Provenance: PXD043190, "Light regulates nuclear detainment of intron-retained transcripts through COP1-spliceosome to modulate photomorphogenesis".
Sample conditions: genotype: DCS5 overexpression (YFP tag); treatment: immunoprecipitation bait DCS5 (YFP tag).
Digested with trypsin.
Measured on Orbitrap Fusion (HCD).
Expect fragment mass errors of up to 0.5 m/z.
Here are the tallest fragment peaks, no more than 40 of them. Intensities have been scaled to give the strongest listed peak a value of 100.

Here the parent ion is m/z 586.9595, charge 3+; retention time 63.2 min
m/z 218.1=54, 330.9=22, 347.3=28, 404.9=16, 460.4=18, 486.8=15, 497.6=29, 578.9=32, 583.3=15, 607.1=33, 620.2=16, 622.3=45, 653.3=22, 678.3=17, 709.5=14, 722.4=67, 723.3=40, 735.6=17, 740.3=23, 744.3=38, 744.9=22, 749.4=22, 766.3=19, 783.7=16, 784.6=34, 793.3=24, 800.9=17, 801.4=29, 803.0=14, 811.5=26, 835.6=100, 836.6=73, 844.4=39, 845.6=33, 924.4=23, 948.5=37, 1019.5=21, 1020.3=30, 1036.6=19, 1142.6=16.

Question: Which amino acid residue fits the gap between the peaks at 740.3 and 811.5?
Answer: Peak-to-peak difference 71.2; matches alanine (A), residue mass 71.0.

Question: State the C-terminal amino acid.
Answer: Lysine [K].

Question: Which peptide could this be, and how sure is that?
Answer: ASNDQSHAILDFIEAK
Chance of being right: 0.99
Close rivals: -

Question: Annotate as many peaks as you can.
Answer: y2 (218.1) | y3 (347.3) | y4 (460.4) | y10++ (578.9) | y11++ (622.3) | y6 (722.4) | y6 13C (723.3) | b7 (740.3) | y13++ (744.3) | b8-H2O (793.3) | y14++ (800.9) | b8 (811.5) | y7 (835.6) | y15++ (844.4) | b9 (924.4) | y8 (948.5) | y9 or b10-H2O (1019.5)

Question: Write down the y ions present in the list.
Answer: y2, y3, y4, y6, y7, y8, y10, y11, y13, y14 and y15.